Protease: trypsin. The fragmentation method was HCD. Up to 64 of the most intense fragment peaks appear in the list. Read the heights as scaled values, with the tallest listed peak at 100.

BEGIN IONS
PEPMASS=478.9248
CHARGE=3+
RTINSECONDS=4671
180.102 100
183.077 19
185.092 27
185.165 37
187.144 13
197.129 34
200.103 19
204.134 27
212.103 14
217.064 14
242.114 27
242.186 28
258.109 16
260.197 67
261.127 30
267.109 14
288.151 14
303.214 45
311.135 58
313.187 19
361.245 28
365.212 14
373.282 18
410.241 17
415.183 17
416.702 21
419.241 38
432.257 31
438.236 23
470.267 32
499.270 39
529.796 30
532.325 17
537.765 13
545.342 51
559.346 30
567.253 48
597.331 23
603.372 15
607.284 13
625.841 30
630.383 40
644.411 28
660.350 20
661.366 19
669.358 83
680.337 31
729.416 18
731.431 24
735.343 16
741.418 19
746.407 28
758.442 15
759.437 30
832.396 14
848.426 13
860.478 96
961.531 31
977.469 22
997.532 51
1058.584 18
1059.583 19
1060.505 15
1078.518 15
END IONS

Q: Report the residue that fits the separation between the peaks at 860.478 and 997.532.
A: They sit 137.054 apart, and that matches histidine (H) (residue mass 137.059).

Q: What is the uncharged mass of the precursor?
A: First m/z − 1.00728, then × 3: 1433.753 Da.

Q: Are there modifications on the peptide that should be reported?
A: No, there is none to report.

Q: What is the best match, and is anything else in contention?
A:
1) PSGPVHEQLETLK (very high)

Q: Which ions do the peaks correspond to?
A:
b2: 185.092
b3: 242.114
y2-H2O: 242.186
y2: 260.197
b6^2: 288.151
y3: 361.245
a5: 410.241
b8^2: 416.702
b5: 438.236
y8^2: 499.270
b10^2: 537.765
y10^2: 597.331
y5: 603.372
y11^2: 625.841
y12-H2O^2: 660.350
y12^2: 669.358
y6: 731.431
b8: 832.396
y7: 860.478
y8: 997.532